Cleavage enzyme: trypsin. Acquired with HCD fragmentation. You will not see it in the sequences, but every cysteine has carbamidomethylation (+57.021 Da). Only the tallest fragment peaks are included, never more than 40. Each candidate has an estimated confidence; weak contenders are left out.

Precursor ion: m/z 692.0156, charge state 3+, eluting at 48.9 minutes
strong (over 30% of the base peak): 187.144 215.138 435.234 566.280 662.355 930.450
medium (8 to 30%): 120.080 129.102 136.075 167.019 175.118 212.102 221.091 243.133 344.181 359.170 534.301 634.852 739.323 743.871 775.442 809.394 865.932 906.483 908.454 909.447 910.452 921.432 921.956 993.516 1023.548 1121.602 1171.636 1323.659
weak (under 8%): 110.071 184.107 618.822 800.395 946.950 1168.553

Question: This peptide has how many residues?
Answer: Residue count: 17.

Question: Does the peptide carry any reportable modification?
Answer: No reportable modification.

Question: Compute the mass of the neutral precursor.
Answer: (m/z − 1.00728) × 3 = 2073.025 Da.

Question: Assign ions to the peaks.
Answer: {"175.118": "y1+ +R", "435.234": "y3+ +PY", "534.301": "y4+ +V", "662.355": "y5+ +Q", "775.442": "y6+ +I", "906.483": "y7+ +M", "993.516": "y8+ +S", "1121.602": "y9+ +K", "618.822": "y10++ +D", "1323.659": "y11+ +S", "743.871": "y12++ +Y", "809.394": "y13++ +M", "865.932": "y14++ +L", "930.450": "y15++ +E", "215.138": "b2+ +TI", "344.181": "b3+ +E", "1168.553": "b10+", "800.395": "y13-H2O++", "187.144": "a2+", "243.133": "internal IE", "136.075": "imm Y"}

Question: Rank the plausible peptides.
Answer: TIELMYSDKSMIQVPYR (99%)

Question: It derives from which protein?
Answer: Ubiquitin carboxyl-terminal hydrolase 25 (USP25, Q9UHP3), residues 576 to 592.

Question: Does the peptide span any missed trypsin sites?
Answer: Yes: after K9 (1 in all).

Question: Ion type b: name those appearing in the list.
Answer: b2, b3 and b10.

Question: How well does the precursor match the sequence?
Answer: -1.2 ppm, based on a calculated m/z of 692.0164.